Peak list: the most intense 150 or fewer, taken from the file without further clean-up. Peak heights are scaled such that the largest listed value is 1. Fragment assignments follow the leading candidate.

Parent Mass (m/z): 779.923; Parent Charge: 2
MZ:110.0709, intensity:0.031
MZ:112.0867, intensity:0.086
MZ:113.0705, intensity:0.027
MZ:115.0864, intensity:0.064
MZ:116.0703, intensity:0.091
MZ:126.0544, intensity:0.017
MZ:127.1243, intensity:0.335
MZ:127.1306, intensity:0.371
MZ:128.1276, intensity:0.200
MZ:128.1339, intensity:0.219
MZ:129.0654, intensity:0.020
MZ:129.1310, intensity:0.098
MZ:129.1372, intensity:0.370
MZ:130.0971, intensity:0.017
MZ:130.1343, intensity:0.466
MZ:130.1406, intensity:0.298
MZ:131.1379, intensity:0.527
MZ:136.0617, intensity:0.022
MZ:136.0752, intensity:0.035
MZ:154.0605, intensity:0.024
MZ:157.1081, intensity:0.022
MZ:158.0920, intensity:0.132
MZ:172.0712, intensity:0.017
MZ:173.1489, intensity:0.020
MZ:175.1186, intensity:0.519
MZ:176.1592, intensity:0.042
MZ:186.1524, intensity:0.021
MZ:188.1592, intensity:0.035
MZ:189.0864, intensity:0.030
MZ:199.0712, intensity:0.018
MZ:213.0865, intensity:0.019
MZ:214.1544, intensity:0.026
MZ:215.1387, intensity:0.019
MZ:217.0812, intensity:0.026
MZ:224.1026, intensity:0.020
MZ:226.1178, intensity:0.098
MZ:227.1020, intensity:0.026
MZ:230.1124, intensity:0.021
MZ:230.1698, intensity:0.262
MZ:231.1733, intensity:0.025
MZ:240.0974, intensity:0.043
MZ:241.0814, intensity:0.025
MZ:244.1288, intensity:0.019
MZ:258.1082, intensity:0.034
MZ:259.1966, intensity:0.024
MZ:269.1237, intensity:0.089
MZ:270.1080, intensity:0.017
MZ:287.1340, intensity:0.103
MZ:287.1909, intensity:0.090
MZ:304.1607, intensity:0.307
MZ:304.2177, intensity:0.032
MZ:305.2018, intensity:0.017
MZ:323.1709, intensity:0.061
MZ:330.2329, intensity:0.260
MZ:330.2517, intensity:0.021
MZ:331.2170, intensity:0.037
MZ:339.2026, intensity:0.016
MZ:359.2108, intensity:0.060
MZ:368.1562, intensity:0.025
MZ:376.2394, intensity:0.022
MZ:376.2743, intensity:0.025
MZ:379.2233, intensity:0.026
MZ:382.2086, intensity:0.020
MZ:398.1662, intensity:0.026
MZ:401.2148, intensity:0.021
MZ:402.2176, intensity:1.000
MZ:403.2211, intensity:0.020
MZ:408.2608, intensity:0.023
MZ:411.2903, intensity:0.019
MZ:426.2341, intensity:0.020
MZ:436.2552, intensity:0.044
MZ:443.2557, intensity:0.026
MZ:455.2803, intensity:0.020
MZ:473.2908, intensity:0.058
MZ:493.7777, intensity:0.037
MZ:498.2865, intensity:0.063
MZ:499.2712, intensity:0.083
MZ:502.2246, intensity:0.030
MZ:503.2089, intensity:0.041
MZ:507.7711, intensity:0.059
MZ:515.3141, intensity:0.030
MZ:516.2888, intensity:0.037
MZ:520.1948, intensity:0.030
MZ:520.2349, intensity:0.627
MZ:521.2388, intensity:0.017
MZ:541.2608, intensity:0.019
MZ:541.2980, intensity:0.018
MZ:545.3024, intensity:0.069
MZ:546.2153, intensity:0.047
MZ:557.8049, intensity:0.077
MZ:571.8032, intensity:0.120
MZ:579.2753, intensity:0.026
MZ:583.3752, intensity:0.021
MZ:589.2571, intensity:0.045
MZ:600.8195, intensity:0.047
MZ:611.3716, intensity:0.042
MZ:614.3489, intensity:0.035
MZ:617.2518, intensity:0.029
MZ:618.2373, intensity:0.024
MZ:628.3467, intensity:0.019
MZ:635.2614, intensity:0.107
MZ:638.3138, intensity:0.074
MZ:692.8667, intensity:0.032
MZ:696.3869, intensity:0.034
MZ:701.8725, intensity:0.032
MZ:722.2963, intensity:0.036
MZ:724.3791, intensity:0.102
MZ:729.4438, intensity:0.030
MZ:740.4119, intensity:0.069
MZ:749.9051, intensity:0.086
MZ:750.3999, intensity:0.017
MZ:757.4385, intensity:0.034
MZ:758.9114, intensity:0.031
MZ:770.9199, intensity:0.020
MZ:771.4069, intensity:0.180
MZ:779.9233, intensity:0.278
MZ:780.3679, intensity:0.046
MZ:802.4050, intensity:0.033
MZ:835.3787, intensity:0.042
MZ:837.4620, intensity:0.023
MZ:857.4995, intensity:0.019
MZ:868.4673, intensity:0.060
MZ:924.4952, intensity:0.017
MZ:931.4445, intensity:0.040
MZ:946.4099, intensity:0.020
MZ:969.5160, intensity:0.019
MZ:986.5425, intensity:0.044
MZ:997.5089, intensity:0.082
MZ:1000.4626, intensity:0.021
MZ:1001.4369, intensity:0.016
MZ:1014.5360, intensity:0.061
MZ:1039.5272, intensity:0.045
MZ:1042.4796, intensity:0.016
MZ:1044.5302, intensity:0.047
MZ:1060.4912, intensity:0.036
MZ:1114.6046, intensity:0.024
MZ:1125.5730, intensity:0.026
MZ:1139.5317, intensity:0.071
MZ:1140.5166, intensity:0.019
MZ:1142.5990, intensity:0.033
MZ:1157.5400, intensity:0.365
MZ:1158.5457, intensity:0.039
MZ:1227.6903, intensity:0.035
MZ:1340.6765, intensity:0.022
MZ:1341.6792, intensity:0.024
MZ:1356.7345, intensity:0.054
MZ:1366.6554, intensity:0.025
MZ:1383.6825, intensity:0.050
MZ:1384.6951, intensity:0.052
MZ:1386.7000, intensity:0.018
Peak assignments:
y1 +R 175.1186
y2 +E 304.1607
y4 +QL 545.3024
y6 +QE 802.4050
y7 +E 931.4445
y8 +L 1044.5302
y9(2+) +R 600.8195
b1 +(tmt)-E 359.2108
b2 +R 515.3141
b4 +LE 757.4385
b5(2+) +Q 443.2557
b6 +E 1014.5360
b6(2+) 507.7711
b7 +Q 1142.5990
b7(2+) 571.8032
b8(2+) +L 628.3467
b9(2+) +E 692.8667
y1-H2O 157.1081
y1-NH3 158.0920
y2-NH3 287.1340
b2-NH3 498.2865
b3-NH3 611.3716
b4-NH3 740.4119
b5-NH3 868.4673
b6-NH3 997.5089
b7-NH3 1125.5730
a1 331.2170
a4 729.4438
a6 986.5425
a7 1114.6046
p-H2O(2+) 770.9199
p-NH3(2+) 771.4069
p(2+) 779.9233
imm R-NH3 112.0867
intact tag 230.1698
reporter ion 127.1243
reporter ion 127.1306
reporter ion 128.1276
reporter ion 128.1339
reporter ion 129.1310
reporter ion 129.1372
reporter ion 130.1343
reporter ion 130.1406
reporter ion 131.1379
intact tag iso1 231.1733
Proposed sequence: (tmt)-ERLEQEQLER 0.99
PTMs: a TMT 6/10/11-plex tag on the N-terminus
Share of listed intensity explained: 51%
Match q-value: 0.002
From protein: Protein enabled homolog (ENAH, Q8N8S7)
Species: Homo sapiens
Order taken from the database: none

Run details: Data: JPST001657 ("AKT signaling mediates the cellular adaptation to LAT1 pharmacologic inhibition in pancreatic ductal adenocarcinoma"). Sample origin: Homo sapiens. Peptides were produced with trypsin as the protease. For these measurements the instrument was Q Exactive.